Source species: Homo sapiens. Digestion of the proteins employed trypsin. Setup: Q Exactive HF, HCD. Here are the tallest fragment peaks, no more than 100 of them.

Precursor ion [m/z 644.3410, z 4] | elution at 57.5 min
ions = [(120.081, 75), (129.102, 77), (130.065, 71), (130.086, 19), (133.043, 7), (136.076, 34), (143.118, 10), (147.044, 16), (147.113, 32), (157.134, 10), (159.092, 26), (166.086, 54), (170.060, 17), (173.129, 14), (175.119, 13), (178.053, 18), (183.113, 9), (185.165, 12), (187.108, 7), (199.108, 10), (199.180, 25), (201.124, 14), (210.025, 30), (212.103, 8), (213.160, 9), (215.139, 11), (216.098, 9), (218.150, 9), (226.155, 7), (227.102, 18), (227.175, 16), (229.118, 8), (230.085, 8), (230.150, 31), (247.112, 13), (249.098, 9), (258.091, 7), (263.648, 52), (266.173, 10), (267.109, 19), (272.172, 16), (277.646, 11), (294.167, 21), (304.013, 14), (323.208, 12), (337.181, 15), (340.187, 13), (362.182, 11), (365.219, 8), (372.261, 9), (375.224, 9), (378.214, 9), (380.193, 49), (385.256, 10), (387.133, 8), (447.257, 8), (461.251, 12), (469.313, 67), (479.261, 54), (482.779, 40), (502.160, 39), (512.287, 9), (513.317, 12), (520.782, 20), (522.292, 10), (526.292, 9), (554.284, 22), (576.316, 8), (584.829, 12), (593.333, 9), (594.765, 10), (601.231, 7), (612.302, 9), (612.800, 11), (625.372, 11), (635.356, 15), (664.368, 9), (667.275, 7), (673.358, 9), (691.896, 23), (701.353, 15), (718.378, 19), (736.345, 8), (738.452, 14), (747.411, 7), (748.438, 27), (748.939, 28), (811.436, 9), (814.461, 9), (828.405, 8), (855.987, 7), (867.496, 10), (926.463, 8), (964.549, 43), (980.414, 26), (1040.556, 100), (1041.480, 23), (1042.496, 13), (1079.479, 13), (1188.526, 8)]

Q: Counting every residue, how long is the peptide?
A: Residues: 22.

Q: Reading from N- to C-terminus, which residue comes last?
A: R = arginine.

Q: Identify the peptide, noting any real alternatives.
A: EHLVPC[Carbamidomethyl]EDVLLTKPEGIMQIPR
Chance of being right: 99%
Not ruled out: none

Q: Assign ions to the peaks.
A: 133.043 (immonium C(cam)), 175.119 (y1), 249.098 (b2-H2O), 267.109 (b2), 272.172 (y2), 362.182 (b3-H2O), 380.193 (b3), 385.256 (y3), 387.133 (PC[Carbamidomethyl]E internal), 461.251 (b4-H2O), 479.261 (b4), 502.160 (PC[Carbamidomethyl]ED internal), 513.317 (y4), 520.782 (y9²⁺), 576.316 (b5), 584.829 (y10²⁺), 601.231 (PC[Carbamidomethyl]EDV internal), 635.356 (y11²⁺), 691.896 (y12²⁺), 736.345 (b6), 748.438 (y13²⁺), 748.939 (y13²⁺+i), 814.461 (y7), 980.414 (b8), 1040.556 (y9), 1079.479 (b9)

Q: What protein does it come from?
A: Ovochymase-1 (OVCH1, Q7RTY7), residues 977 to 998.